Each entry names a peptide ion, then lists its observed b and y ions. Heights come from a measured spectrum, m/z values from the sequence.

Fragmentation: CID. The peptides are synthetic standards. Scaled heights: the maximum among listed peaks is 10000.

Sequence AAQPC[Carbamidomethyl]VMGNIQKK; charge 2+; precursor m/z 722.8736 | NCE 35
271.140(319) = b3
275.208(213) = y2
403.266(213) = y3
459.265(213) = y8^2
516.350(213) = y4
528.224(319) = b5
539.281(319) = y9^2
587.807(10000) = y10^2
627.292(532) = b6
630.393(1383) = y5
649.821(319) = b12^2
651.836(532) = y11^2
687.415(1595) = y6
758.332(425) = b7
815.354(425) = b8
818.455(1170) = y7
917.524(745) = y8
1042.481(319) = b10
1077.554(319) = y9
1170.539(319) = b11
1174.607(5215) = y10
1298.634(213) = b12

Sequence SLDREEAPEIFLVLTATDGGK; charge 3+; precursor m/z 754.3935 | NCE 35
261.156(800) = y3
376.183(1000) = y4
401.190(100) = b7^2
431.237(200) = y9^2
449.717(200) = b8^2
472.251(100) = b4
477.230(3301) = y5
514.238(400) = b9^2
548.267(6201) = y6
561.314(600) = y11^2
570.780(1300) = b10^2
601.294(300) = b5
617.856(300) = y12^2
644.314(2400) = b11^2
649.315(5801) = y7
682.377(600) = y13^2
700.856(7500) = b12^2
730.337(3401) = b6
762.399(2500) = y8
766.422(200) = y15^2
801.374(1400) = b7
806.933(8198) = b14^2
830.943(200) = y16^2
857.457(10000) = b15^2
861.468(1801) = y9
892.975(2000) = b16^2
895.465(1100) = y17^2
898.427(300) = b8
943.499(3999) = b17^2
973.515(300) = y18^2
974.552(700) = y10
1001.012(2100) = b18^2
1027.469(200) = b9
1029.523(1000) = b19^2
1031.029(300) = y19^2
1058.034(700) = b20^2
1087.571(100) = y20^2
1121.620(300) = y11
1140.553(500) = b10
1287.622(200) = b11
1400.706(200) = b12
1499.774(200) = b13

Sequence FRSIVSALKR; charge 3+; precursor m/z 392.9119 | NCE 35
175.119(3845) = y1
208.653(769) = y3^2
244.171(1538) = y4^2
252.650(385) = b4^2
287.687(10000) = y5^2
303.214(2693) = y2
304.177(1154) = b2
337.221(1154) = y6^2
345.700(1154) = b6^2
381.219(2307) = b7^2
416.298(4614) = y3
437.761(1154) = b8^2
487.335(4231) = y4
504.293(9229) = b4
515.330(385) = y9^2
574.367(8848) = y5
603.361(3462) = b5
673.436(385) = y6
690.393(1154) = b6
761.430(1154) = b7

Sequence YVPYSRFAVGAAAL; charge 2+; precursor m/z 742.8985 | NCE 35
263.139(200) = b2
274.176(200) = y3
402.235(400) = y5
501.303(600) = y6
572.340(200) = y7
606.314(900) = b11^2
610.287(200) = b5
611.833(10000) = y12^2
641.833(2800) = b12^2
677.351(4500) = b13^2
719.409(200) = y8
766.388(100) = b6
913.457(100) = b7
962.542(100) = y10
984.494(800) = b8
1083.562(1500) = b9
1140.584(100) = b10
1211.621(700) = b11
1222.658(900) = y12

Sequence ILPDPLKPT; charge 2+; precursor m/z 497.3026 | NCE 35
217.118(500) = y2
227.175(1400) = b2
384.219(10000) = y7^2
437.773(200) = b8^2
439.255(100) = b4
440.761(100) = y8^2
555.350(700) = y5
767.430(4199) = y7
777.487(600) = b7

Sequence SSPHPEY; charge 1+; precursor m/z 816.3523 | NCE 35
408.177(6401) = y3
409.183(6899) = b4
506.236(400) = b5
545.235(900) = y4
635.278(2300) = b6
642.288(10000) = y5
729.320(200) = y6

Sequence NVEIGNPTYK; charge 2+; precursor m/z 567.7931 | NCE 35
214.119(3401) = b2
310.176(200) = y2
343.161(3401) = b3
411.224(200) = y3
456.245(2400) = b4
461.237(200) = y8^2
508.277(1600) = y4
510.772(600) = y9^2
513.267(500) = b5
622.320(1000) = y5
627.310(700) = b6
679.341(6899) = y6
792.425(4500) = y7
825.410(200) = b8
921.468(10000) = y8
988.473(300) = b9

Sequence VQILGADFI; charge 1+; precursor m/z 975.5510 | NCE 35
341.218(400) = b3
454.302(600) = b4
511.324(400) = b5
522.256(200) = y5
582.361(1500) = b6
635.340(2200) = y6
697.388(2900) = b7
748.424(2100) = y7
844.456(10000) = b8

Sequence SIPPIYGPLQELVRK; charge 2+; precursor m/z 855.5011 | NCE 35
755.443(10000) = y13^2
982.604(100) = y8
1039.626(300) = y9
1202.689(200) = y10
1412.826(200) = y12

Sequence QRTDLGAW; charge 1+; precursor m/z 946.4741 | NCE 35
285.167(300) = b2
386.215(400) = b3
446.240(100) = y4
501.242(10000) = b4
614.326(1600) = b5
662.314(200) = y6
671.347(600) = b6
742.384(4900) = b7
818.416(400) = y7

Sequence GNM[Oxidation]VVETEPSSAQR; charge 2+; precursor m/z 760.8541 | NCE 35
303.178(200) = y2
319.107(600) = b3
374.215(400) = y3
418.175(800) = b4
461.247(400) = y4
517.244(1400) = b5
548.279(300) = y5
601.804(100) = y11^2
645.331(10000) = y6
646.286(2900) = b6
675.322(600) = y12^2
747.334(800) = b7
774.374(2200) = y7
875.422(3000) = y8
876.377(4099) = b8
973.430(100) = b9
1004.464(5298) = y9
1060.462(200) = b10
1103.533(2800) = y10
1147.494(300) = b11
1202.601(600) = y11
1218.531(300) = b12
1346.589(400) = b13